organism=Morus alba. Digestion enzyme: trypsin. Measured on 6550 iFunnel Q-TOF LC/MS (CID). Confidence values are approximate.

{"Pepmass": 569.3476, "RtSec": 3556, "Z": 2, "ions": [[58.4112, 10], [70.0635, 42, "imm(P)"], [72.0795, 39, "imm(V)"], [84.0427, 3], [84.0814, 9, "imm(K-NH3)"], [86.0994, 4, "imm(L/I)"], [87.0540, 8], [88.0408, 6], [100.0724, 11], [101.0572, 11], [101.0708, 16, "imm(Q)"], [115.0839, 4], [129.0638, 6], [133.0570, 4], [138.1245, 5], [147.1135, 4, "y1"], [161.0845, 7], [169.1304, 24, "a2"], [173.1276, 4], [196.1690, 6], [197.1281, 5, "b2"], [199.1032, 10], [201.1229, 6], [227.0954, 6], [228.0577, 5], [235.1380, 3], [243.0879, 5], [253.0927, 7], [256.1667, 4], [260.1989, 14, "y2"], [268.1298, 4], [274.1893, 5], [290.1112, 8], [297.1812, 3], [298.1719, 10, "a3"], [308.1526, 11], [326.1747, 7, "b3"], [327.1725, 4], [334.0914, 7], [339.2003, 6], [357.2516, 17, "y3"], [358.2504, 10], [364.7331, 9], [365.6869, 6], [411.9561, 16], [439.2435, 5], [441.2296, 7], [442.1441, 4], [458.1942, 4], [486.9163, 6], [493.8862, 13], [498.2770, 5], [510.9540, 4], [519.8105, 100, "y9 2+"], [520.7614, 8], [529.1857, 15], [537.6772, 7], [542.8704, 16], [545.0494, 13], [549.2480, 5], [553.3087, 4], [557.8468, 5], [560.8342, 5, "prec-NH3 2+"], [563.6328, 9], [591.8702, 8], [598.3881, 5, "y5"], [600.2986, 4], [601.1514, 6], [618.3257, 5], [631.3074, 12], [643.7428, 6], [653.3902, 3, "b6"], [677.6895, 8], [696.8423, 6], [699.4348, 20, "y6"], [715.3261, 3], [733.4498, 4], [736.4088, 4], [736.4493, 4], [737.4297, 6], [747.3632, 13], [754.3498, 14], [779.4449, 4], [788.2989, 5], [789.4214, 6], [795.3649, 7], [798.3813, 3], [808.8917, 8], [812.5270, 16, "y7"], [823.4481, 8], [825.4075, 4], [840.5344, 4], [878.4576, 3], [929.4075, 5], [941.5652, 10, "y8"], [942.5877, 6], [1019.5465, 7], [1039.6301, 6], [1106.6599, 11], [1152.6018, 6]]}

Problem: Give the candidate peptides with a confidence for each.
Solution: VPEITLQPIK
Est. probability: 99%
Other possibilities: -

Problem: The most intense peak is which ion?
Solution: The m/z 519.8105 peak is y9 2+, meaning the last 9 residues (PEITLQPIK), charge 2+.

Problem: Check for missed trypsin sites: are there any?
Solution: No missed cleavages.

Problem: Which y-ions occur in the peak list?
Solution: y1, y2, y3, y5, y6, y7, y8 and y9.

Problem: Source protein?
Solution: 3-phosphoshikimate 1-carboxyvinyltransferase (L484_025581, W9RXC5, Morus notabilis), residues 83 to 92.